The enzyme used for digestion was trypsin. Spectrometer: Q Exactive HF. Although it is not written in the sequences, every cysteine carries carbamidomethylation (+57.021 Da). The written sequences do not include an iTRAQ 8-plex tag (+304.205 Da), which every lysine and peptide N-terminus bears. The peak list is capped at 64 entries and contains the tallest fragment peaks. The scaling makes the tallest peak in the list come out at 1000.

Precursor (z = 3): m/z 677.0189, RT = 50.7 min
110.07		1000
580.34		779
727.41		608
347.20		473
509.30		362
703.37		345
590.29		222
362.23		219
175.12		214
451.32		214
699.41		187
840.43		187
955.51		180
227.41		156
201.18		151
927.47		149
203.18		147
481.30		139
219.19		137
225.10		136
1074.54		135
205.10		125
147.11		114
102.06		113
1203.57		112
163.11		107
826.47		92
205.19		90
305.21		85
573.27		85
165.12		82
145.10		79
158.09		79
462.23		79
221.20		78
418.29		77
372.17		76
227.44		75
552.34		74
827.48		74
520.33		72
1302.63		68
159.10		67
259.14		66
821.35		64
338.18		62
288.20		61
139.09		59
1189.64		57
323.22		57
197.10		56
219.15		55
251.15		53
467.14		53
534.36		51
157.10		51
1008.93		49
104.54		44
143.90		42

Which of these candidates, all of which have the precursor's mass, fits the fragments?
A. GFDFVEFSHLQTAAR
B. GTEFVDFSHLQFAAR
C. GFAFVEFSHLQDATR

Answer: C, GFAFVEFSHLQDATR.

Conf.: 99%
Assigned peaks: E immonium = 102.06, H immonium = 110.07, y1-NH3 = 158.09, y1 = 175.12, int SH-CO = 197.10, int SH = 225.10, int HL = 251.15, y2-NH3 = 259.14, whole tag = 305.21, int SHL = 338.18, y3 = 347.20, b1 = 362.23, y4 = 462.23, a2 = 481.30, b2 = 509.30, a3 = 552.34, y5-NH3 = 573.27, b3 = 580.34, y5 = 590.29, a4 = 699.41, y6 = 703.37, b4 = 727.41, b5 = 826.47, y7 = 840.43, y8 = 927.47, b6 = 955.51, y9 = 1074.54, b8 = 1189.64, y10 = 1203.57, y11 = 1302.63